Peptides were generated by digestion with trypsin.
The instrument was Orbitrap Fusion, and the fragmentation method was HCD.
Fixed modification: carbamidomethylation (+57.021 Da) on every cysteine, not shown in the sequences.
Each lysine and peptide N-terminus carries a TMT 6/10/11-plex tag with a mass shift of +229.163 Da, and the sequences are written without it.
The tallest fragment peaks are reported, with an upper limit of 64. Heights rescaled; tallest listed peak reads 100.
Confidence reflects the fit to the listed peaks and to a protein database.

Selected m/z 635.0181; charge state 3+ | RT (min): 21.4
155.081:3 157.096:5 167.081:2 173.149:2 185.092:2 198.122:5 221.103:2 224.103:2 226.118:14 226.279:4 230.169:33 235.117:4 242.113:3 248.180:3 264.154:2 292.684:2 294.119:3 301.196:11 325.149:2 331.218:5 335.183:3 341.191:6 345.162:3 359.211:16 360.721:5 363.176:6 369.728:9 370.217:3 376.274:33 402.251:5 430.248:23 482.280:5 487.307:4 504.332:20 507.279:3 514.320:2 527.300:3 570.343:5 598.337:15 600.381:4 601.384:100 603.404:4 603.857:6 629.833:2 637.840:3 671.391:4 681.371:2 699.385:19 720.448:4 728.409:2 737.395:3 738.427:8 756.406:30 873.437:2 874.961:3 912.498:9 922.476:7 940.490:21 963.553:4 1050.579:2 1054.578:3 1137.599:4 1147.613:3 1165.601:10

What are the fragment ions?
y1 +K (376.274), y2 +Q (504.332), y3 +P (601.384), y3 2+ (301.196), y4 2+ +H (369.728), y6 +PQ (963.553), y6 2+ (482.280), y7 +S (1050.579), y12 2+ (737.395), b1 +E (359.211), b2 +A (430.248), b3 +P (527.300), b4 +A (598.337), b5 +T (699.385), b6 +G (756.406), b8 +PS (940.490), b10 +PQ (1165.601), y2-NH3 (487.307), y3-NH3 2+ (292.684), b5-H2O (681.371), b8-H2O (922.476), a1 (331.218), a2 (402.251), a4 (570.343), a5 (671.391), a6 (728.409), a8 (912.498), a10 (1137.599), internal-GP (155.081), internal-PS-CO (157.096), internal-PS-H2O (167.081), internal-PS (185.092), internal-PQ-CO (198.122), internal-GPS-H2O (224.103), internal-PQ (226.118), internal-HP (235.117), internal-GPS (242.113), internal-PQH (363.176), intact tag (230.169)

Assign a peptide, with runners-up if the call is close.
EAPATGPSPQHPQK 99%

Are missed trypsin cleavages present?
No missed cleavages.

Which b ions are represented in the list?
b1, b2, b3, b4, b5, b6, b8 and b10.